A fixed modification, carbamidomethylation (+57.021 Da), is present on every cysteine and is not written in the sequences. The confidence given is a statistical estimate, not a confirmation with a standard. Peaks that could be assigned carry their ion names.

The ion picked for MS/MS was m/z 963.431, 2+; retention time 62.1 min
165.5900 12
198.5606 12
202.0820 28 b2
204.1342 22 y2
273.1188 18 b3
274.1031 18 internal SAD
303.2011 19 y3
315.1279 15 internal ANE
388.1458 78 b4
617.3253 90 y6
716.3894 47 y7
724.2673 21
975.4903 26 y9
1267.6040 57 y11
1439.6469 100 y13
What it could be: {"NSADVGDYECVVANEVGK": "firm, 99%"}
Calculated mass: 1924.8473 Da | Matched intensity: 92% | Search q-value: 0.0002 | Source protein: Titin (Ttn, A2ASS6) | Precursor neutral mass: 1924.847 Da | Stretches of unproven order: N1-S2, G6-D7, Y8-E9, C10-V11, A13-E15, G17-K18

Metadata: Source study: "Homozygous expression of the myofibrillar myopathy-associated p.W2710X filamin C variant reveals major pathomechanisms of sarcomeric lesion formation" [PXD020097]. The sample comes from Mus musculus. Sample conditions: material: soleus muscle fiber sarcoplasm, laser-microdissected; extract: tryptic digest. enzyme=trypsin. Data acquired on Q Exactive.